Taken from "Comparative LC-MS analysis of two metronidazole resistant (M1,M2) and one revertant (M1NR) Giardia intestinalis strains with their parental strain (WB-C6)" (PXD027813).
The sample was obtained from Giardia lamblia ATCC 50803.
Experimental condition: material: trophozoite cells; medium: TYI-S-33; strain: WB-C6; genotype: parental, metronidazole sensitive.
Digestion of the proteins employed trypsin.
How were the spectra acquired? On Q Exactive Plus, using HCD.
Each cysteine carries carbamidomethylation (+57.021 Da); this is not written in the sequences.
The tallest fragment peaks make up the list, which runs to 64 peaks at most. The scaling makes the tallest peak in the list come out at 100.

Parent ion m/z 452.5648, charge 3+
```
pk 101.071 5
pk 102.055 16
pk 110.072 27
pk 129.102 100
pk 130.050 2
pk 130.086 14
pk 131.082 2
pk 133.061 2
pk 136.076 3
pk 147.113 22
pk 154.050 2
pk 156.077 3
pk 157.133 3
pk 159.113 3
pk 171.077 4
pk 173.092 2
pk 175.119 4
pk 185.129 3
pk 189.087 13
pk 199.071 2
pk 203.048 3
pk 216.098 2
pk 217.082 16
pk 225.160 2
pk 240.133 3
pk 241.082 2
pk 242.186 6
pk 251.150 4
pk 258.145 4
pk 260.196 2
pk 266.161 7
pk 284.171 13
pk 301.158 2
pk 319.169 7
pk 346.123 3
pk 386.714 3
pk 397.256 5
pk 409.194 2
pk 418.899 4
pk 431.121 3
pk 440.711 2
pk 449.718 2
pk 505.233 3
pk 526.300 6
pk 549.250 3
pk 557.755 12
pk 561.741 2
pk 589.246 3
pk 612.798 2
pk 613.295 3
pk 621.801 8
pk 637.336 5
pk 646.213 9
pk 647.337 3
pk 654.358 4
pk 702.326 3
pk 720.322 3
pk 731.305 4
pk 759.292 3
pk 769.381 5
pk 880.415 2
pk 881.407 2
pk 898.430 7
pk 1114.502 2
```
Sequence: LKSEEDQEIHK (confidence 99%)
Modified residues: none | Species: Giardia intestinalis | Order taken from the database: S3-E4
Annotated peaks:
```
pk 101.071 5 <Imm-Q>
pk 102.055 16 <Imm-E>
pk 110.072 27 <Imm-H>
pk 129.102 100 <y1-H2O>
pk 130.050 2 <unknown>
pk 130.086 14 <y1-NH3>
pk 131.082 2 <unknown>
pk 133.061 2 <unknown>
pk 136.076 3 <unknown>
pk 147.113 22 <y1>
pk 154.050 2 <unknown>
pk 156.077 3 <unknown>
pk 157.133 3 <unknown>
pk 159.113 3 <unknown>
pk 171.077 4 <unknown>
pk 173.092 2 <unknown>
pk 175.119 4 <unknown>
pk 185.129 3 <unknown>
pk 189.087 13 <unknown>
pk 199.071 2 <unknown>
pk 203.048 3 <unknown>
pk 216.098 2 <unknown>
pk 217.082 16 <unknown>
pk 225.160 2 <b2-NH3>
pk 240.133 3 <unknown>
pk 241.082 2 <unknown>
pk 242.186 6 <b2>
pk 251.150 4 <unknown>
pk 258.145 4 <unknown>
pk 260.196 2 <unknown>
pk 266.161 7 <y2-H2O>
pk 284.171 13 <y2>
pk 301.158 2 <unknown>
pk 319.169 7 <y5-NH3^2>
pk 346.123 3 <internal SEE>
pk 386.714 3 <unknown>
pk 397.256 5 <y3>
pk 409.194 2 <unknown>
pk 418.899 4 <unknown>
pk 431.121 3 <unknown>
pk 440.711 2 <y7-H2O^2>
pk 449.718 2 <y7^2>
pk 505.233 3 <y8-H2O^2>
pk 526.300 6 <y4>
pk 549.250 3 <unknown>
pk 557.755 12 <y9^2>
pk 561.741 2 <unknown>
pk 589.246 3 <unknown>
pk 612.798 2 <y10-H2O^2>
pk 613.295 3 <unknown>
pk 621.801 8 <y10^2>
pk 637.336 5 <y5-NH3>
pk 646.213 9 <unknown>
pk 647.337 3 <unknown>
pk 654.358 4 <y5>
pk 702.326 3 <b6>
pk 720.322 3 <unknown>
pk 731.305 4 <unknown>
pk 759.292 3 <unknown>
pk 769.381 5 <y6>
pk 880.415 2 <y7-H2O>
pk 881.407 2 <y7-NH3>
pk 898.430 7 <y7>
pk 1114.502 2 <y9>
```